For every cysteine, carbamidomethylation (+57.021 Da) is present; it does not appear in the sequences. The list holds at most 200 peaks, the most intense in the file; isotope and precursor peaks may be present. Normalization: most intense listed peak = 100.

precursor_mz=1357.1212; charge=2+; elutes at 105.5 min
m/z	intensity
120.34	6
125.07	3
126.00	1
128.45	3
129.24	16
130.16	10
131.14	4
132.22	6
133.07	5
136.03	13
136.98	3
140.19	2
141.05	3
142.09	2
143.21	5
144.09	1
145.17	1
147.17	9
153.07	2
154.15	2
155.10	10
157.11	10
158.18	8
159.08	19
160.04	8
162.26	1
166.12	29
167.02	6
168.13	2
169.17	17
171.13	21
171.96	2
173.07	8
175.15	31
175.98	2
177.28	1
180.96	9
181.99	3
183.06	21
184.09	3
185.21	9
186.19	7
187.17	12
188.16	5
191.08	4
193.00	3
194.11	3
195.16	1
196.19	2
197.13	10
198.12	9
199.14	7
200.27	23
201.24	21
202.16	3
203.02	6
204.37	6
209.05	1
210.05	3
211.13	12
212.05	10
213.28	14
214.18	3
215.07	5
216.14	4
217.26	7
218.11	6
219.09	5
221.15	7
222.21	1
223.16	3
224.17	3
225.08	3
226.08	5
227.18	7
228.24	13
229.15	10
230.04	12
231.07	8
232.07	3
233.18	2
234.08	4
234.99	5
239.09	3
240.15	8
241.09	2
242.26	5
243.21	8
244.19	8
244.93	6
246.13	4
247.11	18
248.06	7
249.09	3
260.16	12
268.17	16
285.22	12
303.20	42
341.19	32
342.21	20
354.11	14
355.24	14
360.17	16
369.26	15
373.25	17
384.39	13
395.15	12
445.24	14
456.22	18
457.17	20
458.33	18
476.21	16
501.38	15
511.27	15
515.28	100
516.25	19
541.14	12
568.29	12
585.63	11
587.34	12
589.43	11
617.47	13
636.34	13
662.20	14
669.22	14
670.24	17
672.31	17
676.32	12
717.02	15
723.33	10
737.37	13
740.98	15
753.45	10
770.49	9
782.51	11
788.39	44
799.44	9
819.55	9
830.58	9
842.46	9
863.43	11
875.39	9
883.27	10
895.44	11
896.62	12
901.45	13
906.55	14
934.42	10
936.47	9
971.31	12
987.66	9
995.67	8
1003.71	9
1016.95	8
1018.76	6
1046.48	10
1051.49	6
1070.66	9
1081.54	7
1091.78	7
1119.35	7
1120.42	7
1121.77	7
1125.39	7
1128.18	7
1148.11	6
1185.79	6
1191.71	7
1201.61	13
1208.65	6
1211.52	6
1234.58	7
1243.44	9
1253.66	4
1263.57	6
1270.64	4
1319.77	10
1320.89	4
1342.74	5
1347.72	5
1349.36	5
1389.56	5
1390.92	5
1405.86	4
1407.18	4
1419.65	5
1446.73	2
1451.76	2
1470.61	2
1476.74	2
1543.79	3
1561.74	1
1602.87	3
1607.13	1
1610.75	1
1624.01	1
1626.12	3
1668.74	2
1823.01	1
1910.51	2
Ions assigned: 175.15 y1 +R | 246.13 y2 +A | 303.20 y3 +G | 515.28 y5 +PD | 788.39 y8 +GTD | 901.45 y9 +I | 1201.61 y11 +NW | 247.11 b2 +VM(+15.99) | 360.17 b3 +L | 457.17 b4 +P | 863.43 b7 +GWY | 157.11 y1-H2O | 228.24 y2-H2O | 285.22 y3-H2O | 672.31 a6 | 136.03 Imm-Y | 159.08 Imm-W | 516.25 y5 M+1
Matches:
- VM(+15.99)LPGWYGTGSAFENWIGTDPDGAR (0.90)
Mods: oxidation on M2 | Elemental formula: C122H173N31O38S | Theoretical neutral mass: 2712.2279 Da | Precursor error: -0.0 ppm | Matched intensity: 23% | From protein: Phosphoenolpyruvate carboxylase (ppc, A0QWX4) | Residues: 776-800 | Measured neutral mass: 2712.228 Da

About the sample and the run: The sample derives from Mycolicibacterium smegmatis. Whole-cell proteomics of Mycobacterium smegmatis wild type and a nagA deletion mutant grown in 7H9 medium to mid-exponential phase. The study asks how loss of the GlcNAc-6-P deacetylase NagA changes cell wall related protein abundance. Experimental condition: material: whole cells; medium: Middlebrook 7H9; time: mid-exponential phase (OD600 0.8); genotype: wild type. Peptides were generated by digestion with trypsin. The experiment used Orbitrap Fusion as its mass spectrometer. MS2 resolution: low (0.5 m/z tolerance).